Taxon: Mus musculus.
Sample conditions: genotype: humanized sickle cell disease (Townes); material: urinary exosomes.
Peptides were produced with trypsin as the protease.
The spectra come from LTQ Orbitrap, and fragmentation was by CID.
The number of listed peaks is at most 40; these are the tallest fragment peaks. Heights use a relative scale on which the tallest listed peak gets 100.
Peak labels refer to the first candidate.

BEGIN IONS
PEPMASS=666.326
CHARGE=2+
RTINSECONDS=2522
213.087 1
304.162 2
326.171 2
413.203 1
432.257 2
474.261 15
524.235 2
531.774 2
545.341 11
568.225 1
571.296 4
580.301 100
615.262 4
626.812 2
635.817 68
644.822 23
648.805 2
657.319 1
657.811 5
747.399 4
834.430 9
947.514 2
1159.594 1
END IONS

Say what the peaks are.
y2 (304.162) | y3 (432.257) | y4 (545.341) | y6 (747.399) | y7 (834.430) | y8 (947.514) | y8++ (474.261) | y9++ (531.774) | y10 (1159.594) | y10++ (580.301) | y10-H2O++ (571.296) | p-H2O++ (657.319) | p-NH3++ (657.811) | internal PD (213.087) | internal PDL (326.171) | internal PDLS (413.203) | internal PDLSSD (615.262)

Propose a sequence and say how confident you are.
{"(carb)-EPDLSSDIKER": "85%"}

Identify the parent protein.
Major urinary protein 11 (Mup11, P04938), residues 142 to 152; it is shared, with other genes numbering 16.

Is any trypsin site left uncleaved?
Missed sites: 1, after K9.

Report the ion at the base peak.
m/z 580.301 represents y10++, namely the last 10 residues (PDLSSDIKER), charge 2+.

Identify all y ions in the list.
y2, y3, y4, y6, y7, y8, y9 and y10.